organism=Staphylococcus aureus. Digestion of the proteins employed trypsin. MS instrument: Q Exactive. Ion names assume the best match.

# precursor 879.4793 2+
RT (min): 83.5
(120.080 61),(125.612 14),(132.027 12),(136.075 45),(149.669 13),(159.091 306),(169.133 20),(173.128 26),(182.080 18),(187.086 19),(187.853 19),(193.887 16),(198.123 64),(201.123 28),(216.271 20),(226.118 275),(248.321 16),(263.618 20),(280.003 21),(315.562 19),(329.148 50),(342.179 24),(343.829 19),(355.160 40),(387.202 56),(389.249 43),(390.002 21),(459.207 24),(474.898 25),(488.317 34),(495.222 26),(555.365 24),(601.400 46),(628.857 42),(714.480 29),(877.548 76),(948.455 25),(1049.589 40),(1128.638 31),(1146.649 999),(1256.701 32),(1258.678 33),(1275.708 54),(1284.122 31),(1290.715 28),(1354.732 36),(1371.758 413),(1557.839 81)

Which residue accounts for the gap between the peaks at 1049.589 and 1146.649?
Observed difference: 97.060. Matching residue: proline (P). Residue mass: 97.053.

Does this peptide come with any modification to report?
No modifications to list.

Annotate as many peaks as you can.
m/z 136.075: immonium Y
m/z 159.091: immonium W
m/z 173.128: a2
m/z 198.123: int(PQ-CO)
m/z 201.123: b2
m/z 226.118: int(PQ)
m/z 387.202: b3
m/z 389.249: y3
m/z 488.317: y4
m/z 495.222: int(PQPGD)
m/z 601.400: y5
m/z 628.857: y11-H2O^2+
m/z 714.480: y6
m/z 877.548: y7
m/z 1049.589: y9
m/z 1128.638: y10-H2O
m/z 1146.649: y10
m/z 1256.701: y11-H2O
m/z 1354.732: y12-NH3
m/z 1371.758: y12
m/z 1557.839: y13

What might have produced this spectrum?
SLWPQPGDYLLVTLR
Match confidence: 99%
Close rivals: nothing close

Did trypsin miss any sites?
Missed cleavages: none.

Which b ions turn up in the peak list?
b2 and b3.